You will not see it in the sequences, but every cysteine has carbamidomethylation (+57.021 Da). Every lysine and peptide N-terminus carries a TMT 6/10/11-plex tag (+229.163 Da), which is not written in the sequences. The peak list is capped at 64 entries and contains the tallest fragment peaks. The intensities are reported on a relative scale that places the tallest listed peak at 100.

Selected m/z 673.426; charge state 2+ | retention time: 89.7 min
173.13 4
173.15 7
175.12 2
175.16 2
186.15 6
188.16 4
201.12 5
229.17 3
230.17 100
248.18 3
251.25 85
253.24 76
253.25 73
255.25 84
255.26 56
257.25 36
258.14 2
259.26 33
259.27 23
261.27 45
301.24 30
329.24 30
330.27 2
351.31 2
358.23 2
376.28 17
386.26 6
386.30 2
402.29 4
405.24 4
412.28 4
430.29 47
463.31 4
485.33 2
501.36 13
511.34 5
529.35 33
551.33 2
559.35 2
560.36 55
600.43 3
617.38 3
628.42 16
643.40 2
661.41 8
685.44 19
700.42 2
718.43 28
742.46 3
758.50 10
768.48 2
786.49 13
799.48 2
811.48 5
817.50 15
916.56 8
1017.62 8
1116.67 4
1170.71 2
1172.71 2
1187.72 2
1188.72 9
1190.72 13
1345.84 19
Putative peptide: VTVVGTPSK [99%]
Chemical formula: C55[13C]8H110N12[15N]2O17; Calculated monoisotopic mass: 1344.8382 Da; Explained intensity: 45%; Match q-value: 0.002; From protein: Obscurin-RhoGEF (MGAL_10B050380, A0A8B6D3Z8); Precursor neutral mass: 1344.837 Da; Cleavage: one end was not made by the enzyme
Identified fragments: 230.17 is tag ion, 258.14 is internal VGT, 301.24 is a1, 329.24 is b1, 376.28 is y1, 402.29 is a2, 412.28 is b2-H2O, 430.29 is b2, 463.31 is y2, 501.36 is a3, 511.34 is b3-H2O, 529.35 is b3, 560.36 is y3, 600.43 is a4, 628.42 is b4, 643.40 is y4-H2O, 661.41 is y4, 685.44 is b5, 700.42 is y5-H2O, 718.43 is y5, 758.50 is a6, 768.48 is b6-H2O, 786.49 is b6, 799.48 is y6-H2O, 817.50 is y6, 916.56 is y7, 1017.62 is y8, 1345.84 is parent

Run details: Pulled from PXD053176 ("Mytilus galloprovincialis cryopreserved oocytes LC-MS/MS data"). Origin (species): Mytilus galloprovincialis. The sample: material: oocytes; multiplexed conditions: seawater control, DMSO 1.5 M, ethylene glycol 1.5 M, each cryoprotectant with flash freezing or monitored slow freezing; fraction: 6. Digestion was done with trypsin. Source instrument: LTQ Orbitrap Elite.